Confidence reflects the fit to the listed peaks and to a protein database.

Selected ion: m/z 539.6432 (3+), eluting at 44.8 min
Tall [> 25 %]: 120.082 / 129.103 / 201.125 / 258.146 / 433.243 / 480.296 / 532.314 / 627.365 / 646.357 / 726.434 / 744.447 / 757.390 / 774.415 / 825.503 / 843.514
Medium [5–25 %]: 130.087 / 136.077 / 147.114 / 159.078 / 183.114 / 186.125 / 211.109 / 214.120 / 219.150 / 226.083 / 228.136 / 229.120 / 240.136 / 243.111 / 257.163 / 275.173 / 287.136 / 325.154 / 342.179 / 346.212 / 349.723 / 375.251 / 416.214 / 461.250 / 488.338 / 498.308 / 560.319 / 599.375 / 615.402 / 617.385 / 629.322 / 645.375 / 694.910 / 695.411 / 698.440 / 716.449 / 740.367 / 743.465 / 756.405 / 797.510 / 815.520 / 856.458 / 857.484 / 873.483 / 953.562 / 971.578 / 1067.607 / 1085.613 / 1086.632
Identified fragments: {"147.114": "y1+ +K", "275.173": "y2+ +Q", "346.212": "y3+ +A", "433.243": "y4+ +S", "532.314": "y5+ +V", "646.357": "y6+ +N", "774.415": "y7+ +Q", "873.483": "y8+ +V", "560.319": "y10++ +FV", "498.308": "b4+", "645.375": "b5+ +F", "744.447": "b6+ +V", "843.514": "b7+ +V", "971.578": "b8+ +Q", "1085.613": "b9+ +N", "129.103": "y1-H2O+", "130.087": "y1-NH3+", "257.163": "y2-H2O+", "258.146": "y2-NH3+", "416.214": "y4-NH3+", "629.322": "y6-NH3+", "756.405": "y7-H2O+", "757.390": "y7-NH3+", "856.458": "y8-NH3+", "627.365": "b5-H2O+", "726.434": "b6-H2O+", "825.503": "b7-H2O+", "953.562": "b8-H2O+", "1067.607": "b9-H2O+", "159.078": "internal SA", "186.125": "internal NV-CO", "214.120": "internal NV", "228.136": "internal VQ", "243.111": "internal QN", "287.136": "internal SAQ", "342.179": "internal VQN", "120.082": "imm F"}
First choice: (+43.01)-KIGRFVVQNVSAQK (90%)
Mods: carbamylation on the N-terminus
Chemical formula: C71H121N23O20
Monoisotopic mass: 1615.9158 Da
Intensity explained: 72%
Observed mass: 1615.908 Da
Order not shown by the fragments: K1-R4

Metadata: The sample comes from Homo sapiens. The method of fragmentation was HCD.